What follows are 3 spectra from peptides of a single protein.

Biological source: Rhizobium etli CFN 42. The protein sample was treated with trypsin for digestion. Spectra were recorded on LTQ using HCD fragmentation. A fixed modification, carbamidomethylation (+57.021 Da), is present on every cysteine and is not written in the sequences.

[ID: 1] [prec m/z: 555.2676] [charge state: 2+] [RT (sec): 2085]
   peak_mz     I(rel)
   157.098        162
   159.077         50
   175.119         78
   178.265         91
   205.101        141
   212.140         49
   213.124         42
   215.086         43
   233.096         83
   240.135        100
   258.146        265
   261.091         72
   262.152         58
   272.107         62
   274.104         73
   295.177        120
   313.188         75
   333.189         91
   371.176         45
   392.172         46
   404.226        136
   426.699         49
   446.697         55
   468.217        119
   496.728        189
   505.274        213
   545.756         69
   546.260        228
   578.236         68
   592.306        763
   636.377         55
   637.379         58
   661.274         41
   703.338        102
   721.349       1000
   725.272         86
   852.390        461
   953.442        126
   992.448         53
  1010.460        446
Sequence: VGTMESTAASR (prob. 99%)
Identified fragments: b2 157.098, y1 175.119, TM-28 internal 205.101, TM-18 internal 215.086, TM internal 233.096, b3-18 240.135, b3 258.146, ME internal 261.091, y2 262.152, y3 333.189, b4-18 371.176, y4 404.226, y8(2+) 426.699, y9-18(2+) 468.217, y10-18(2+) 496.728, y5 505.274, p-18(2+) 546.260, y6 592.306, y7-18 703.338, y7 721.349, y8 852.390, y9 953.442, y10-18 992.448, y10 1010.460
Probably mixed in: TGDIM(ox)ADGCR (2+), giving b2 159.077, b3 274.104, y3 392.172, y5 578.236, y6 725.272

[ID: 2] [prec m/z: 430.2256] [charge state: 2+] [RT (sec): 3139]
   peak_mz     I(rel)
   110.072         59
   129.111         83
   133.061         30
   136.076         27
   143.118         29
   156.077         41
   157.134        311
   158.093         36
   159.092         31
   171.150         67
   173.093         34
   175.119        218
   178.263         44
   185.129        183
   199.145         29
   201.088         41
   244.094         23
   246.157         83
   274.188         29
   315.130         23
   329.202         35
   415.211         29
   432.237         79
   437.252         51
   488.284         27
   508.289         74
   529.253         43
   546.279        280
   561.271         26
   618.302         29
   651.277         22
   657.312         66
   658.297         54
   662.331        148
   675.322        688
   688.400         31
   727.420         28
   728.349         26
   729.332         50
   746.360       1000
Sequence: IAENWAR (prob. 99%)
Identified fragments: a2 157.134, y1-17 158.093, immonium W 159.092, AE-28 internal 173.093, y1 175.119, b2 185.129, AE internal 201.088, EN internal 244.094, y2 246.157, AEN internal 315.130, y3-17 415.211, y3 432.237, y4-17 529.253, y4 546.279, y5-18 657.312, y5-17 658.297, y5 675.322, y6-18 728.349, y6-17 729.332, y6 746.360

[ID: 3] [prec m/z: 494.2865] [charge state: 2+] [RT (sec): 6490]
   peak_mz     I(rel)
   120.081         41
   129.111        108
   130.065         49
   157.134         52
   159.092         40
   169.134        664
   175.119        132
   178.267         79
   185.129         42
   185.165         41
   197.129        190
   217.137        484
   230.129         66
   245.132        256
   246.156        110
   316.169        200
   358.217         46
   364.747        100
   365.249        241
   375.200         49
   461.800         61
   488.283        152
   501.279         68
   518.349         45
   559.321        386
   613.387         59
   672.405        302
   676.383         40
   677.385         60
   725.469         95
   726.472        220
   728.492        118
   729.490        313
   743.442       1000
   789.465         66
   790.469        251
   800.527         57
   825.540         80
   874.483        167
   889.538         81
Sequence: LMALALEAR (prob. 99%)
Identified fragments: AL-28 internal 157.134, y1 175.119, AL internal 185.129, a2 217.137, b2 245.132, y2 246.156, b3 316.169, y3 375.200, y4 488.283, y5 559.321, y6 672.405, y7 743.442, y8 874.483

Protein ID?
HTH-type transcriptional regulator TtuA (RHE_PF00332, Q2JYW4).

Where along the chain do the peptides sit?
LMALALEAR (71-79), VGTMESTAASR (93-103), IAENWAR (209-215).

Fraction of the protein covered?
The covered part amounts to 27 of 301 residues (9%).